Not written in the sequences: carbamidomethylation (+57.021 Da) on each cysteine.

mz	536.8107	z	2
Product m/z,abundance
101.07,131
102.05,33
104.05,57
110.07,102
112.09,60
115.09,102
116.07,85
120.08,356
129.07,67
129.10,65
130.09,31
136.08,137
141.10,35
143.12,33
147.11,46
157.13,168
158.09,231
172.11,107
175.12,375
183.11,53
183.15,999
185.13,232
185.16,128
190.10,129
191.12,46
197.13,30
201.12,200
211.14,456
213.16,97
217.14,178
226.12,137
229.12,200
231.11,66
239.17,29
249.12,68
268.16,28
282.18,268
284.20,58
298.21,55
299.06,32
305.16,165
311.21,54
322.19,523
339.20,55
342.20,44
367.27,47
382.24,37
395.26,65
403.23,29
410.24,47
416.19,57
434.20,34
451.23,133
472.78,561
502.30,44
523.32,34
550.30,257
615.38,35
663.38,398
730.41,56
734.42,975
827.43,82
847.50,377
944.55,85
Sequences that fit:
#1 GAPLALVEFR 0.99
Modified residues: none; Formula: C50H81N13O13; Calculated mass: 1071.6077 Da; Share of listed intensity explained: 77%; Bond coverage: 8 of 9; Source protein: Large ribosomal subunit protein uL2 (Bma-rpl-2, A0A1U7F2U9); Taxon: Brugia malayi; Precursor neutral mass: 1071.607 Da
Identified fragments: 101.07 a2, 102.05 Imm-E, 112.09 Imm-R-NH3, 120.08 Imm-F, 129.07 b2, 157.13 int LA-CO, 158.09 y1-NH3, 175.12 y1, 183.15 int PL-CO, 185.13 int LA, 185.16 int LV-CO, 211.14 int PL, 213.16 int LV, 226.12 b3, 282.18 int APL, 284.20 int ALV, 298.21 int LAL, 305.16 y2-NH3, 311.21 a4, 322.19 y2, 339.20 b4, 382.24 a5, 395.26 int PLAL, 410.24 b5, 434.20 y3-NH3, 451.23 y3, 472.78 y8²⁺, 523.32 b6, 550.30 y4, 663.38 y5, 734.42 y6, 847.50 y7, 944.55 y8
Likely co-fragmented peptide: EVIDLVLDR (2+, m/z 536.31): 229.12 b2, 342.20 b3, 403.23 y3, 502.30 y4, 615.38 y5, 730.41 y6

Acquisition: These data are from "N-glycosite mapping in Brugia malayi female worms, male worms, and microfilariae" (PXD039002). The biological material was derived from Brugia malayi. Conditions of this sample: material: microfilariae; time: microfilariae; treatment: PNGase F deglycosylation in 18O water; extract: total tryptic peptides (no enrichment). The digestion used trypsin. Tandem mass spectra were obtained on Q Exactive by means of HCD fragmentation.